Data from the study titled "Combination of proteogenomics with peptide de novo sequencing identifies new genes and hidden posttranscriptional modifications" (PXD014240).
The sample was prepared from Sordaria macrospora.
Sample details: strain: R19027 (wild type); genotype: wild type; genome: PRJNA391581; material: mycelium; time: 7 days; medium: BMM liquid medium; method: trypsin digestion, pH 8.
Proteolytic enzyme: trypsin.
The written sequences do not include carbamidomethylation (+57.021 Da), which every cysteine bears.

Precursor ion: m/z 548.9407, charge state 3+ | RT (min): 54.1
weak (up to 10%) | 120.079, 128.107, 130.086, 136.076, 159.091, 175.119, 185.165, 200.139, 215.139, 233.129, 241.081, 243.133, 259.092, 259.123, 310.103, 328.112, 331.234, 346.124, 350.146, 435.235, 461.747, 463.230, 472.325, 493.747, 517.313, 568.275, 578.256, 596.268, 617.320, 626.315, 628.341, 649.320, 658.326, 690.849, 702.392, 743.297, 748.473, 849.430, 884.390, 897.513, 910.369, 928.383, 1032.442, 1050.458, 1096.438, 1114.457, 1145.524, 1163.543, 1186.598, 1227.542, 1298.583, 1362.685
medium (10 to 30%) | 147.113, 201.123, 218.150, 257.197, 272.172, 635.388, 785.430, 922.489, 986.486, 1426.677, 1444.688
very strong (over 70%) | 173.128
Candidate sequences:
- SLEESIHM(ox)GQWLAK (very strong)
Elemental formula: C72H113N19O23S | Precursor error: +1.5 ppm | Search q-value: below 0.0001 | Protein: adenosine kinase (SMACR_08849, A0A8S8ZX77) | Taxon: Sordaria macrospora | Neutral mass: 1643.800 Da | Order not fixed by the main ion series: S1-L2, S5-I6, G9-Q10
Ions assigned:
  173.128 a2
  201.123 b2
  1444.688 y12
  922.489 y8-CH4SO
  218.150 y2
  785.430 y7-CH4SO
  1426.677 y12-H2O
  986.486 y8
  147.113 y1
  849.430 y7
  702.392 y6
  493.747 y8^2
  1186.598 y10
  130.086 y1-NH3
  159.091 W immonium
  461.747 y8-CH4SO^2
  328.112 EES-H2O internal
  658.326 y11^2
  331.234 y3
  517.313 y4
  346.124 EES internal
  215.139 LE-CO internal
  649.320 y11-H2O^2
  259.092 EE internal
  200.139 y2-H2O
  241.081 EE-H2O internal
  628.341 y5-NH3
  243.133 LE internal